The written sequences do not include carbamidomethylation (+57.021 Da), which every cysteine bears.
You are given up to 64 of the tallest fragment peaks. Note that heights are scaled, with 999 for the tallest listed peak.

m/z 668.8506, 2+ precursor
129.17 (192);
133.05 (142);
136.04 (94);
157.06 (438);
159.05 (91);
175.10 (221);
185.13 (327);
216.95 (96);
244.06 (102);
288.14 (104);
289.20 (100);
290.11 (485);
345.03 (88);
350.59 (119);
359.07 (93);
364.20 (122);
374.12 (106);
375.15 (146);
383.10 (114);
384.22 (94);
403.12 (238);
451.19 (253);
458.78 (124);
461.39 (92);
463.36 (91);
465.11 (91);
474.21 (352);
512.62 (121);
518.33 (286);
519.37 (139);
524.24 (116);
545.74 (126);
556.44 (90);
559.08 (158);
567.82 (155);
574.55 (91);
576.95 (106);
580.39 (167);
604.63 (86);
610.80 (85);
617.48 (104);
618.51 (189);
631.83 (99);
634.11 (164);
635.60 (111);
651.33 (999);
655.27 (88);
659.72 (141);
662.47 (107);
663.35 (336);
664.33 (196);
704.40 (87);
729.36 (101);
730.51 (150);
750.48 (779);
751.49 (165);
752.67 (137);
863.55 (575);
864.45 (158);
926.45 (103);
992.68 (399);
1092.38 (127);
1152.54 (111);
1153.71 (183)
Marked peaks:
y1 +R: 175.10
y2 +L: 288.14
y3 +Y: 451.19
y4 +E: 580.39
y5 +A: 651.33
y6 +V: 750.48
y7 +I: 863.55
y8 +E: 992.68
y9 +C: 1152.54
y9++: 576.95
b2 +AI: 185.13
b3 +C: 345.03
b4 +E: 474.21
a2: 157.06
a7: 729.36
prec-H2O++: 659.72
Imm-Y: 136.04
y6 M+1: 751.49
y7 M+1: 864.45
Hits:
1. AICEIVAEYLR: 99%
PTMs: only the fixed ones
Intensity explained: 47%
Observed mass: 1335.687 Da
Order taken from the database: A1-I2

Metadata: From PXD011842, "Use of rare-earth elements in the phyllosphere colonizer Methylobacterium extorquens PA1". Derived from Methylorubrum extorquens PA1. The protease used was trypsin. The spectra come from Orbitrap Fusion, and fragmentation was by HCD. MS2 resolution: low (0.5 m/z tolerance).